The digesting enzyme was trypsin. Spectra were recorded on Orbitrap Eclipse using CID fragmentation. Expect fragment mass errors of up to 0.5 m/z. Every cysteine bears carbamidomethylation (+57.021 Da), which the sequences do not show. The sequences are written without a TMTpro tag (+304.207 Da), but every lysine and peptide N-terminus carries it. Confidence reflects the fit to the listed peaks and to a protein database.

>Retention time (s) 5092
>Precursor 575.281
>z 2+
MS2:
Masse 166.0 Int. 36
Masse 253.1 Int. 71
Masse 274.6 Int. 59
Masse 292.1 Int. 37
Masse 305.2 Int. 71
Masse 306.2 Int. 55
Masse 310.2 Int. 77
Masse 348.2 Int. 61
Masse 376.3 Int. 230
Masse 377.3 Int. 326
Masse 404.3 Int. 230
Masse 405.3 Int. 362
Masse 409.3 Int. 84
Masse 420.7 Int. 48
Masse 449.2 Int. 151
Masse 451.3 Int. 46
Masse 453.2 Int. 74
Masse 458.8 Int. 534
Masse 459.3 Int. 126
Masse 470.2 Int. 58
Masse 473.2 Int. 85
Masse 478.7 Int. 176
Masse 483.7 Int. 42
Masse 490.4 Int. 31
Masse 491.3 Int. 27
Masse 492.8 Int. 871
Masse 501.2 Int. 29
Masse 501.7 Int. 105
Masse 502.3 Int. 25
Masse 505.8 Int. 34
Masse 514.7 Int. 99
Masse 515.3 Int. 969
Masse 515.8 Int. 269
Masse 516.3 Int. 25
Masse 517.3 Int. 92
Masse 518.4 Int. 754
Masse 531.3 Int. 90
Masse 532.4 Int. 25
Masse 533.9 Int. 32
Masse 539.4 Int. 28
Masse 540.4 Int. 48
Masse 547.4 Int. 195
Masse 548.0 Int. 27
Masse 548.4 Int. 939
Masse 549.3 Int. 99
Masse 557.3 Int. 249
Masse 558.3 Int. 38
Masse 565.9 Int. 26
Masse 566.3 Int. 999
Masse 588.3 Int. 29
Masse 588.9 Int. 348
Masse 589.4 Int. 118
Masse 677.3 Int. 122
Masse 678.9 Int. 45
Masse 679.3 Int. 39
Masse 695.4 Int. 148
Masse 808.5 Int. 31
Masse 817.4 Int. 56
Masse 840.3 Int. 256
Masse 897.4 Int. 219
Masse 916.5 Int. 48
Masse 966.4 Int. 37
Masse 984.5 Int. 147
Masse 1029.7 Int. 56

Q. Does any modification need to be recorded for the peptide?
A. The answer is no.

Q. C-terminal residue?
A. F (phenylalanine).

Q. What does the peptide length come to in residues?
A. 7 residues long.

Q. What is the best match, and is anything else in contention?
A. ADWYGSF [0.99]

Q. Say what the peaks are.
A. 166.0 [y1+ +F], 253.1 [y2+ +S], 310.2 [y3+ +G], 376.3 [b1+ +A], 491.3 [b2+ +D], 677.3 [b3+ +W], 840.3 [b4+ +Y], 897.4 [b5+ +G], 984.5 [b6+ +S], 292.1 [y3-H2O+], 966.4 [b6-H2O+], 348.2 [a1+], 473.2 [y4+ or b2-H2O+], 566.3 [prec-H2O++]

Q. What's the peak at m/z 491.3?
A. Identity of m/z 491.3: b2+ - the first 2 residues (AD), charge 1+.